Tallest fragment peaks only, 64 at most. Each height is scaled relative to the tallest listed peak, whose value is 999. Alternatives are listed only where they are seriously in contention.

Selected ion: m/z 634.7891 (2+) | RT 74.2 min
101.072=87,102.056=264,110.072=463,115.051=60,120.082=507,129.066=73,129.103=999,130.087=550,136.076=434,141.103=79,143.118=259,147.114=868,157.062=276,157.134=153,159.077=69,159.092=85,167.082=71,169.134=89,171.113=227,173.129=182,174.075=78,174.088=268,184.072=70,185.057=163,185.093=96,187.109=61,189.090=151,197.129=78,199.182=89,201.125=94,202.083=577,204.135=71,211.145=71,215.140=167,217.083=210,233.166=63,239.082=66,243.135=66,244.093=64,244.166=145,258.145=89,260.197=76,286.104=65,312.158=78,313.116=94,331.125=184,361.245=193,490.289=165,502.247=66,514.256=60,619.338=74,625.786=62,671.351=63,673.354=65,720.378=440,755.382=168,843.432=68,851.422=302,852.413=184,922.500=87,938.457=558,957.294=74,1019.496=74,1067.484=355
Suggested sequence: NSESMTEETLK
Assignment confidence: 0.99
Modifications: none; Chemical formula: C50H85N13O23S; Calculated mass: 1267.5602 Da; Intensity explained: 57%; Bond coverage: 9 of 10; Neutral mass: 1267.564 Da; Stretches of unproven order: N1-S2
Assignments: Imm-E at 102.056, y(1)-H2O at 129.103, y(1)-NH3 at 130.087, y(1) at 147.114, a(2) at 174.088, b(2)-H2O at 184.072, b(2)-NH3 at 185.057, SE-CO internal at 189.090, TL-H2O internal at 197.129, b(2) at 202.083, TL internal at 215.140, SE internal at 217.083, y(2) at 260.197, b(3)-H2O at 313.116, b(3) at 331.125, y(3) at 361.245, y(4) at 490.289, y(5) at 619.338, prec-H2O^2 at 625.786, y(6) at 720.378, y(7) at 851.422, y(8) at 938.457, y(9) at 1067.484

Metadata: This sample is of Homo sapiens origin. Experimental condition: method: Q Exactive, LC-MS/MS. Peptide fragmentation: HCD.